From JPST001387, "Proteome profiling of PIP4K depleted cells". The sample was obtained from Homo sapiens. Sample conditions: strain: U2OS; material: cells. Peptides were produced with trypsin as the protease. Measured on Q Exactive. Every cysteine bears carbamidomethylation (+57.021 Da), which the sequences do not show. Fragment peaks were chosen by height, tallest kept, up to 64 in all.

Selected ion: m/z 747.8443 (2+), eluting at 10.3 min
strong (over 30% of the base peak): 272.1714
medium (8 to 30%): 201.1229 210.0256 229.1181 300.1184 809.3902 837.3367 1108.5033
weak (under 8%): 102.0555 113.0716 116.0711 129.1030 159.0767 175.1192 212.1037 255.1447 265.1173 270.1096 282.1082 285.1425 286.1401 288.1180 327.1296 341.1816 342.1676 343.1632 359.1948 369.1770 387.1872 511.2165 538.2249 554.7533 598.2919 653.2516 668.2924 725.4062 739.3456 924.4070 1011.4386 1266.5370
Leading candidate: VEGTPSDPNPNDPR (0.99)
Calculated monoisotopic mass: 1493.6746 Da | Precursor mass error: -0.4 ppm | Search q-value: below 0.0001 | Measured neutral mass: 1493.674 Da
Labelled peaks: y1 at 175.12; y2 at 272.17; y5 at 598.29; y7 at 809.39; y8 at 924.41; y9 at 1011.44; y10(2+) at 554.75; b2 at 229.12; b3 at 286.14; b4 at 387.19; b11 at 1108.50; y2-NH3 at 255.14; b4-H2O at 369.18; b7-H2O at 668.29; a2 at 201.12; a4 at 359.19; int GT at 159.08; int PN at 212.10; int EGT-H2O at 270.11; int PSD-H2O at 282.11; int EGT at 288.12; int PSD at 300.12; int DPN at 327.13; int GTPS at 343.16; int PSDPN at 511.22; int PNPND at 538.22; imm E at 102.06